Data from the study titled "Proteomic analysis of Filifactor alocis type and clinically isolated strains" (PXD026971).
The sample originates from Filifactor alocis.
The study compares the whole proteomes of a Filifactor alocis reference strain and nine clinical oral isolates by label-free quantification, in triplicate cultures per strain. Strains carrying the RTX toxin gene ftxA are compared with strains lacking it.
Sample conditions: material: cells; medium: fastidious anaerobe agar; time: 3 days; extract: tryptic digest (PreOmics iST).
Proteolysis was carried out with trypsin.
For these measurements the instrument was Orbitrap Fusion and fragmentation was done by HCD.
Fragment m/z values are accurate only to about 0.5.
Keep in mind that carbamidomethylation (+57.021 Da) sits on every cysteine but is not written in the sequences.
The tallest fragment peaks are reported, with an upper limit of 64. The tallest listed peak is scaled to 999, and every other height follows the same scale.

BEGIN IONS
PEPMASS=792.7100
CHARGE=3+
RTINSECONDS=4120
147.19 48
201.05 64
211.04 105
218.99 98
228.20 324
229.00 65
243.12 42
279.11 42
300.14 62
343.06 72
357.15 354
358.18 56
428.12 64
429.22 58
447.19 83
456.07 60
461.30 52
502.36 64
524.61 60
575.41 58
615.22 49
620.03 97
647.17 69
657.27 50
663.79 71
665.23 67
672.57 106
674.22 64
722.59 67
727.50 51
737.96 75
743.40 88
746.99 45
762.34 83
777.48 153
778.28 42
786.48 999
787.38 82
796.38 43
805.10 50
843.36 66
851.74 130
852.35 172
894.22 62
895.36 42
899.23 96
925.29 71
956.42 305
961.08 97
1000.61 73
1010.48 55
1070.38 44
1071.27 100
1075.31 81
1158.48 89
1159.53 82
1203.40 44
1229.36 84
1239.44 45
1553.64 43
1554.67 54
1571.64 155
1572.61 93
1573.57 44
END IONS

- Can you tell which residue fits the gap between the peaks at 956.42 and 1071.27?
  Measured gap 114.85 versus residue mass 115.03: a match to aspartate (D).

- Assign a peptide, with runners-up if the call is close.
  VQEVAFMPMNASDGPHYGANIK (high, 99%)

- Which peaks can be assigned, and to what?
  147.19 (y1) | 502.36 (y5) | 665.23 (y6) | 899.23 (y8) | 956.42 (y9) | 1071.27 (y10) | 1158.48 (y11) | 1229.36 (y12) | 615.22 (y12++) | 672.57 (y13++) | 737.96 (y14++) | 1571.64 (y15) | 786.48 (y15++) | 524.61 (y15+++) | 852.35 (y16++) | 925.29 (y17++) | 961.08 (y18++) | 1010.48 (y19++) | 1075.31 (y20++) | 228.20 (b2) | 357.15 (b3) | 456.07 (b4) | 674.22 (b6) | 243.12 (y2-NH3) | 1553.64 (y15-H2O) | 1554.67 (y15-NH3) | 211.04 (b2-NH3) | 657.27 (b6-NH3) | 358.18 (b3 isotope) | 1159.53 (y11 isotope) | 1572.61 (y15 isotope)

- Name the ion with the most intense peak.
  Ion: y15++. m/z: 786.48. Corresponds to the last 15 residues (PMNASDGPHYGANIK), charge 2+.